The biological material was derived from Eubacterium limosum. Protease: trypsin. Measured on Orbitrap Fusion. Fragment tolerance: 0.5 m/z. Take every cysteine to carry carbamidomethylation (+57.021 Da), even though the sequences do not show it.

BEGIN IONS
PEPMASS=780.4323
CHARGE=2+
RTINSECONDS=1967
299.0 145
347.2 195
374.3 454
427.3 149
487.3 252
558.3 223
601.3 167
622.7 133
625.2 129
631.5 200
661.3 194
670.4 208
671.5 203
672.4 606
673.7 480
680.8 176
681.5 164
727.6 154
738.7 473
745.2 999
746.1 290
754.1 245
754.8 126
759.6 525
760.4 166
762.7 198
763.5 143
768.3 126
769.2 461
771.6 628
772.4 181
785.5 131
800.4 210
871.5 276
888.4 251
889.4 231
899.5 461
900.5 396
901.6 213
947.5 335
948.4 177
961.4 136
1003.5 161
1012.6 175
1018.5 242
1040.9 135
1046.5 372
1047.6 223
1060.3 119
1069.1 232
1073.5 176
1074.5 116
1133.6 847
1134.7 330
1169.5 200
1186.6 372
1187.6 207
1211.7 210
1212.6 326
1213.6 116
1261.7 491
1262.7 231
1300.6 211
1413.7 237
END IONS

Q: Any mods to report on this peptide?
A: No, none to report.

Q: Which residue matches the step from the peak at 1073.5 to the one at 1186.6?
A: Gap 113.1: leucine or isoleucine (L/I), residue mass 113.1.

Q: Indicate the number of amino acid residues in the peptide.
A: Number of residues: 15.

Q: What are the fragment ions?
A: 374.3 = y3, 487.3 = y4, 558.3 = y5, 672.4 = y6, 785.5 = y7, 899.5 = y8, 1046.5 = y9, 1133.6 = y10, 1261.7 = y11, 631.5 = y11++, 680.8 = y12++, 299.0 = b4, 427.3 = b5, 661.3 = b7, 888.4 = b9, 1073.5 = b11, 1186.6 = b12, 1300.6 = b13, 1413.7 = b14, 871.5 = b9-NH3, 1169.5 = b12-NH3, 771.6 = p-H2O++, 1047.6 = y9 13C, 1074.5 = b11 13C, 1134.7 = y10 13C, 1187.6 = b12 13C, 1262.7 = y11 13C

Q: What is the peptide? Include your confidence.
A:
  GAAVQSFNLNALNIK, 99%

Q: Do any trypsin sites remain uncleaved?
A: None were missed.

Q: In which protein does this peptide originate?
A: Flavodoxin family protein (B2M23_14270, A0AAC9QYE1), residues 31 to 45.